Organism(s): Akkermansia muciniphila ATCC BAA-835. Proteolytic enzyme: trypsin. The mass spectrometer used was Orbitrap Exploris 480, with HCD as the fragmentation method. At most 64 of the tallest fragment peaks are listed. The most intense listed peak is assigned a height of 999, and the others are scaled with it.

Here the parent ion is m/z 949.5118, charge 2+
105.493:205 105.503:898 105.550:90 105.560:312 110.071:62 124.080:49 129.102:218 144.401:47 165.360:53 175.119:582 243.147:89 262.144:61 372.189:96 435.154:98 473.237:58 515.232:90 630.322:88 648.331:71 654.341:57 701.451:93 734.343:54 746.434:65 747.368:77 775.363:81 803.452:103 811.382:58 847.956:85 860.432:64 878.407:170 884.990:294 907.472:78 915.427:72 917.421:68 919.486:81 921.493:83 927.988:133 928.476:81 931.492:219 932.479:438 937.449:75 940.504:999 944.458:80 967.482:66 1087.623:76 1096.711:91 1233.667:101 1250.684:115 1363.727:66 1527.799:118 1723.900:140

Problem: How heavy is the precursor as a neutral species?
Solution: First m/z − 1.00728, then × 2: 1897.009 Da.

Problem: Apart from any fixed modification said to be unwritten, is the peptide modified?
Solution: The answer is no.

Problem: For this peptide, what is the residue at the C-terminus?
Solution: It is arginine (R).

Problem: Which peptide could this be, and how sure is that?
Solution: EYNKIYGVTEERLKR
Conf.: 99%
Lower-ranked matches: none in contention

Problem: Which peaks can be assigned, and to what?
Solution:
y1+: 175.119
y5+: 701.451
y9+: 1087.623
y10+: 1250.684
y12++: 746.434
y13++: 803.452
y14++: 884.990
b5+: 648.331
b8+: 967.482
b14+: 1723.900
y10-NH3+: 1233.667
b5-H2O+: 630.322
precursor-H2O++: 940.504

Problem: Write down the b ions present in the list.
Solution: b5, b8 and b14.